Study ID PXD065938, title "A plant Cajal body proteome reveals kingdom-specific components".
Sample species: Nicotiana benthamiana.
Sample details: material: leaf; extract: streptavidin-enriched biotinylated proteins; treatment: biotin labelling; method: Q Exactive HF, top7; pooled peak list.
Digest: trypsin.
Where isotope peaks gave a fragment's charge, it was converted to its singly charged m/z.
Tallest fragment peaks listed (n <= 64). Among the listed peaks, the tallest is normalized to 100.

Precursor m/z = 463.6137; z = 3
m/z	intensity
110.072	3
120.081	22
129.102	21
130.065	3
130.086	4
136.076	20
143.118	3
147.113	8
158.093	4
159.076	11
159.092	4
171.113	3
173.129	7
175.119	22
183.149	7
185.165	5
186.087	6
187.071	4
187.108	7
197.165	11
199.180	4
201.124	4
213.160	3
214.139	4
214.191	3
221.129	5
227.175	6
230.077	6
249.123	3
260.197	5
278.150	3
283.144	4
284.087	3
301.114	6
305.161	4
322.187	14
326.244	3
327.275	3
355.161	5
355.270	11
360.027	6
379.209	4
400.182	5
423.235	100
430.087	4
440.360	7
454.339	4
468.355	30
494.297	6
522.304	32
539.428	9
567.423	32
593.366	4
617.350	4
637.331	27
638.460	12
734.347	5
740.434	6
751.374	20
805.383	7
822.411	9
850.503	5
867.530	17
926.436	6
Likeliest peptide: KIIIVANDVTFR
Reliability: 99%
Not ruled out: none found
PTMs: none | Intensity explained: 73% | Backbone bonds with an ion: 9 of 11 | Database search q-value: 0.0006
Fragment matches:
110.072	3	?
120.081	22	immonium F
129.102	21	?
130.065	3	?
130.086	4	?
136.076	20	?
143.118	3	int. VA-CO
147.113	8	?
158.093	4	y1-NH3
159.076	11	?
159.092	4	?
171.113	3	int. VA
173.129	7	int. VT-CO
175.119	22	y1
183.149	7	?
185.165	5	int. IV-CO
186.087	6	int. AN
187.071	4	?
187.108	7	?
197.165	11	?
199.180	4	int. II-CO
201.124	4	int. VT
213.160	3	int. IV
214.139	4	?
214.191	3	a2
221.129	5	int. TF-CO
227.175	6	int. II
230.077	6	int. ND
249.123	3	int. TF
260.197	5	?
278.150	3	?
283.144	4	?
284.087	3	?
301.114	6	int. AND
305.161	4	y2-NH3
322.187	14	y2
326.244	3	int. IIV
327.275	3	a3
355.161	5	?
355.270	11	b3
360.027	6	?
379.209	4	?
400.182	5	int. VAND
423.235	100	y3
430.087	4	?
440.360	7	a4
454.339	4	?
468.355	30	b4
494.297	6	?
522.304	32	y4
539.428	9	a5
567.423	32	b5
593.366	4	?
617.350	4	?
637.331	27	y5
638.460	12	b6
734.347	5	y6-NH3
740.434	6	?
751.374	20	y6
805.383	7	y7-NH3
822.411	9	y7
850.503	5	b8-NH3
867.530	17	b8
926.436	6	?